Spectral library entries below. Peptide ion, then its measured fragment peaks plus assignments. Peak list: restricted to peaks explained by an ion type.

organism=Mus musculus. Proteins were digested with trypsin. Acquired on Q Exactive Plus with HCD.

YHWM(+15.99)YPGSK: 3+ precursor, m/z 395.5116
  84.081/33 "Imm-K-NH3"
  101.108/2 "Imm-K"
  104.053/4 "Imm-M"
  110.071/23 "Imm-H"
  129.102/36 "y1-H2O"
  130.086/19 "y1-NH3"
  136.075/100 "Imm-Y"
  147.112/27 "y1"
  159.091/5 "Imm-W"
  194.612/10 "y4++"
  216.133/8 "y2-H2O"
  234.144/13 "y2"
  242.112/8 "PGS internal"
  291.165/19 "y3"
  301.128/20 "b2"
  370.206/7 "y4-H2O"
  388.216/35 "y4"
  487.204/21 "b3"
  551.278/3 "y5"
  570.244/3 "b4-CH4SO"
  634.240/12 "b4"
Posterior probability: 0.99

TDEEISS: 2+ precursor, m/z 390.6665
  60.045/62 "Imm-S"
  74.061/36 "a1"
  84.045/19 "Imm-E-H2O"
  86.097/100 "Imm-L/I"
  88.040/10 "y1-H2O"
  102.055/13 "Imm-E"
  106.050/57 "y1"
  175.071/12 "y2-H2O"
  189.087/10 "a2"
  193.082/20 "y2"
  199.071/4 "b2-H2O"
  217.082/29 "b2"
  328.112/5 "b3-H2O"
  346.124/18 "b3"
  374.120/12 "DEE internal"
  447.172/3 "a4"
  457.157/5 "b4-H2O"
  475.166/16 "b4"
Posterior probability: 0.95

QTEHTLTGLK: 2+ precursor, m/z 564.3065
  84.045/26 "Imm-E-H2O"
  84.081/67 "Imm-K-NH3"
  86.097/76 "Imm-L/I"
  101.071/26 "a1"
  102.055/16 "Imm-E"
  110.071/37 "Imm-H"
  129.102/78 "y1-H2O"
  130.086/57 "y1-NH3"
  143.118/15 "GL-CO internal"
  147.113/85 "y1"
  171.113/6 "GL internal"
  202.118/5 "a2"
  212.103/13 "b2-H2O"
  213.086/8 "b2-NH3"
  230.113/11 "b2"
  260.196/17 "y2"
  317.218/16 "y3"
  341.145/12 "b3-H2O"
  376.227/10 "y7-H2O++"
  385.232/18 "y7++"
  418.265/21 "y4"
  425.704/12 "b8-H2O++"
  440.747/6 "y8-H2O++"
  478.206/6 "b4-H2O"
  479.187/14 "b4-NH3"
  500.279/29 "y9++"
  531.351/12 "y5"
  555.301/74 "prec-H2O++"
  555.796/100 "prec-NH3++"
  580.236/17 "b5-NH3"
  632.402/30 "y6"
  692.333/5 "b6-H2O"
  693.318/8 "b6-NH3"
  769.458/18 "y7"
  850.405/15 "b8-H2O"
  851.392/16 "b8-NH3"
  898.498/18 "y8"
  963.479/7 "b9-H2O"
  964.478/9 "b9-NH3"
Posterior probability: 0.99